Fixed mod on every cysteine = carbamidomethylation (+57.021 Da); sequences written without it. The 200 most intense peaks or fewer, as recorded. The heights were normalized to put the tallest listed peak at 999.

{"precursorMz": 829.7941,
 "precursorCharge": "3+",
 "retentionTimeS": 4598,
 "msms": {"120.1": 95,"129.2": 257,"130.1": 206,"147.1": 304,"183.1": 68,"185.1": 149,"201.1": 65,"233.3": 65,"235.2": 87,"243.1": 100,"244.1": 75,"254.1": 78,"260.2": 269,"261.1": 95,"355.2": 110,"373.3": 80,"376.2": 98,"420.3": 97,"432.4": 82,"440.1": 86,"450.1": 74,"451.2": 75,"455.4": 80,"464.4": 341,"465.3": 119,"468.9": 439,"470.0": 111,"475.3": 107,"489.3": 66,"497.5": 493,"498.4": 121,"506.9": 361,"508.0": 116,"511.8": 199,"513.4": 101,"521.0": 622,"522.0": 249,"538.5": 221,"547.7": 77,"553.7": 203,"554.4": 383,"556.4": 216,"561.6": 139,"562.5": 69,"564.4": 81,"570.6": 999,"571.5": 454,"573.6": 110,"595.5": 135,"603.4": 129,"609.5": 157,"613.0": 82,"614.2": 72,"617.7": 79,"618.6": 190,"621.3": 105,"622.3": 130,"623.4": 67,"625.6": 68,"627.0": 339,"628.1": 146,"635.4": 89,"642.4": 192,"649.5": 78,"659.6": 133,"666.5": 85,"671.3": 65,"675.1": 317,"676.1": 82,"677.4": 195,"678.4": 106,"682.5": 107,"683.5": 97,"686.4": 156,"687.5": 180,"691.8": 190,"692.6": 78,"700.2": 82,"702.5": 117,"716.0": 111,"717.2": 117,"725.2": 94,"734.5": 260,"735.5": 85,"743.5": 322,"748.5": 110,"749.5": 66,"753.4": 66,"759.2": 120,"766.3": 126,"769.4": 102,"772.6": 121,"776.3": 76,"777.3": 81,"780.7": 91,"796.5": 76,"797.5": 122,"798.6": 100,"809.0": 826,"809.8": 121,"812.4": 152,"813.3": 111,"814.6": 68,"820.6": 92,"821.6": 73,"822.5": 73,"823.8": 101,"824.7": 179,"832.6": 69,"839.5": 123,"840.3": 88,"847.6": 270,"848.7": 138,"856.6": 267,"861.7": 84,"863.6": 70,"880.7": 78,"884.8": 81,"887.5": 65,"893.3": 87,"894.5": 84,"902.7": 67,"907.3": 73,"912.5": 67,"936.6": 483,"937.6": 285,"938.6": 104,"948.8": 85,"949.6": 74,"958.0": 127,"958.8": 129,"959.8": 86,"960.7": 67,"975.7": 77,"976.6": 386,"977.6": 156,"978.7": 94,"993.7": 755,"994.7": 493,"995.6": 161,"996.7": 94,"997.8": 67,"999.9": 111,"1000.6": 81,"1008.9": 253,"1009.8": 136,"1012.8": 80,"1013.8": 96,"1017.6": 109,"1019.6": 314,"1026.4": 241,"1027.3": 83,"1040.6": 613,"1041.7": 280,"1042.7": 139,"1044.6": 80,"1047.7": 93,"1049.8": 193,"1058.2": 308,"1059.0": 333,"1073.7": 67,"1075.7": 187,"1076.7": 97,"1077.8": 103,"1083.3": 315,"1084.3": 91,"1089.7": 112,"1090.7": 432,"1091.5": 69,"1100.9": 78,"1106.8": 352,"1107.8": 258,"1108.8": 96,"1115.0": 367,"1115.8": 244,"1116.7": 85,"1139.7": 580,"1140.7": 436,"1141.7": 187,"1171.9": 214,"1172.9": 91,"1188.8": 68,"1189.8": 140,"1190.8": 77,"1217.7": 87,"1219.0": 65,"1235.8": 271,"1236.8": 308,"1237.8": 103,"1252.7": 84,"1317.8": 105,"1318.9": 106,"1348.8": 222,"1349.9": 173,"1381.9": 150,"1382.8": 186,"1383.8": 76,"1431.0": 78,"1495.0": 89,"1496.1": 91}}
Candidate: GIM[Oxidation]RPDGSPLVIELGPHETVLLK
Confidence: 0.99
Modified residues: oxidation on M3; Elemental formula: C111H187N29O33S; Error: +1.5 ppm; Cleavages seen: 15 of 22; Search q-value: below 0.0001; Source protein: Alpha-galactosidase (TGME49_254880, S8FD94); Position in protein: 464-486; Order taken from the database: G1-D6, G7-P9
Fragment annotation:
* 147.1 = y1
* 260.2 = y2
* 373.3 = y3
* 573.6 = y5
* 702.5 = y6
* 839.5 = y7
* 936.6 = y8
* 468.9 = y8++
* 993.7 = y9
* 497.5 = y9++
* 1106.8 = y10
* 1348.8 = y12
* 675.1 = y12++
* 686.4 = b6
* 464.4 = b9++
* 1040.6 = b10
* 521.0 = b10++
* 1139.7 = b11
* 570.6 = b11++
* 1252.7 = b12
* 627.0 = b12++
* 1381.9 = b13
* 1495.0 = b14
* 958.0 = b18++
* 1008.9 = b19++
* 1058.2 = b20++
* 1115.0 = b21++
* 556.4 = y5-NH3
* 822.5 = y7-NH3
* 975.7 = y9-H2O
* 976.6 = y9-NH3
* 1089.7 = y10-NH3
* 743.5 = b7 or b21+++
* 1235.8 = y11 or b12-NH3
* 937.6 = y8 iso1
* 977.6 = y9-NH3 iso1
* 994.7 = y9 iso1
* 1041.7 = b10 iso1
* 1107.8 = y10 iso1
* 1140.7 = b11 iso1
* 1349.9 = y12 iso1
* 1496.1 = b14 iso1

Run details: The biological material was derived from Toxoplasma gondii. The proteins had been digested by trypsin. Source instrument: Orbitrap Eclipse. MS2 resolution: low (0.5 m/z tolerance).